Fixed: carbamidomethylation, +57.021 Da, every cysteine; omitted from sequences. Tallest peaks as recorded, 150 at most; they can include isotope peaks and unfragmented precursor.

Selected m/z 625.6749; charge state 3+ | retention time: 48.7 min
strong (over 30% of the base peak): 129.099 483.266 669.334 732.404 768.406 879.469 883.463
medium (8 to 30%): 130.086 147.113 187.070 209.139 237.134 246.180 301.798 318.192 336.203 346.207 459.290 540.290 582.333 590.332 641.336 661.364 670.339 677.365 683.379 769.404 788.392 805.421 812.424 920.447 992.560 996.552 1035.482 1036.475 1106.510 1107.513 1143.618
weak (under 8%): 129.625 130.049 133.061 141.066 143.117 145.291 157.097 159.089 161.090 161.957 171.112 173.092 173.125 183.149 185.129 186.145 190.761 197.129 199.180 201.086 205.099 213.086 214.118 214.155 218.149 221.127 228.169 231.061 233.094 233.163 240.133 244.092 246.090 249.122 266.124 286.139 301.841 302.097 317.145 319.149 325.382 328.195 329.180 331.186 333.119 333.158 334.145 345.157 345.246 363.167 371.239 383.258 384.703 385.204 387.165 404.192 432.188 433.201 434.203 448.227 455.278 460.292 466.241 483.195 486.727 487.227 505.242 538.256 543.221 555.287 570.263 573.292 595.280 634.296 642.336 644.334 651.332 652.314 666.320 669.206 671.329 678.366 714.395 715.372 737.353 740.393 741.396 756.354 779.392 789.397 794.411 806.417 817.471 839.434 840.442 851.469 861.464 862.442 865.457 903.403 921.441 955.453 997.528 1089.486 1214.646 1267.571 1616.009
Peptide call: KVTFNAAFIAETVHQAK
Est. probability: 99%
Runners-up: n/a
Mods: none
Molecular formula: C86H135N23O24
Theoretical neutral mass: 1874.0050 Da
Error: -1.2 ppm
Bond coverage: 13 of 16
Organism: Sordaria macrospora
Neutral mass: 1874.003 Da
Marked peaks:
147.113	y1
218.149	y2
346.207	y3
483.266	y4
582.333	y5
683.379	y6
812.424	y7
883.463	y8
996.552	y9
1143.618	y10
1214.646	y11
228.169	b2
590.332	b5
661.364	b6
331.186	b6^2+
732.404	b7
879.469	b8
992.560	b9
130.086	y1-NH3
328.195	y3-H2O
329.180	y3-NH3
466.241	y4-NH3
794.411	y7-H2O
865.457	y8-H2O
573.292	b5-NH3
644.334	b6-NH3
714.395	b7-H2O
715.372	b7-NH3
861.464	b8-H2O
862.442	b8-NH3
173.092	int. AE-CO
185.129	int. IA
201.086	int. AE
221.127	int. TF-CO
249.122	int. TF
266.124	int. HQ
345.157	int. TFN-H2O
363.167	int. TFN
404.192	int. FNAA
434.203	int. TFNA
Probably mixed in: HVVFGEVADDQSMNVVK [z=3] - b2 237.134, y2 246.180, b3 336.203, y3 345.246, y4 459.290, b5 540.290, b6 669.334, y6 677.365, b7 768.406, y7 805.421, b8 839.434, y8 920.447, y10 1106.510

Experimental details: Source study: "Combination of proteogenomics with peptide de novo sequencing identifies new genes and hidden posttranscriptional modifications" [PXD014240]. The sample was prepared from Sordaria macrospora. Recorded for this sample: strain: R19027 (wild type); genotype: wild type; genome: PRJNA391581; material: mycelium; time: 7 days; medium: BMM liquid medium; method: trypsin digestion, pH 8. Protease for the digest: trypsin.